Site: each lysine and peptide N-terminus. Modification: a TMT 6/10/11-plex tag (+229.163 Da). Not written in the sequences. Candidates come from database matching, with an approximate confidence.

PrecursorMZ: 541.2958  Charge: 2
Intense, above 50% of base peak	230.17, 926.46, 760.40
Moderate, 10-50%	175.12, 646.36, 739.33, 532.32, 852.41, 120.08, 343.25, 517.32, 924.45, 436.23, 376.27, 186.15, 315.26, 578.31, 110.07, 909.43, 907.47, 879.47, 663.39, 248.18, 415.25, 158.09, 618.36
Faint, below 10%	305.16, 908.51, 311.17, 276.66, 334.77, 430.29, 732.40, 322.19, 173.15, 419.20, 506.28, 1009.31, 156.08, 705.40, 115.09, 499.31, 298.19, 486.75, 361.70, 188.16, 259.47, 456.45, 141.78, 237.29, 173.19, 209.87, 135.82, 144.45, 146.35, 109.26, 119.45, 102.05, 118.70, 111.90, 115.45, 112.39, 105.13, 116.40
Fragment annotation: 175.12 -> y1, 322.19 -> y2, 436.23 -> y3, 739.33 -> y6, 343.25 -> b1, 430.29 -> b2, 517.32 -> b3, 646.36 -> b4, 760.40 -> b5, 907.47 -> b6, 158.09 -> y1-NH3, 305.16 -> y2-NH3, 419.20 -> y3-NH3, 499.31 -> b3-H2O, 315.26 -> a1, 618.36 -> a4, 732.40 -> a5, 879.47 -> a6, 102.05 -> immonium E, 120.08 -> immonium F, 230.17 -> cleaved tag
First choice: LSSENFR - secure, 99%
Formula: C44[13C]4H77N12[15N]O15 | Monoisotopic mass: 1080.5767 Da | Precursor mass error: +0.4 ppm | Explained intensity: 54% | Cleavages seen: 6 of 6 | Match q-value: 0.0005 | Measured neutral mass: 1080.577 Da

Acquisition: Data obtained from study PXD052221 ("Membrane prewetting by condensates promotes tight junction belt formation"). Origin (species): Canis lupus familiaris. Experimental condition: strain: MDCK-II. The protease here was trypsin. Instrument: Orbitrap Fusion Lumos.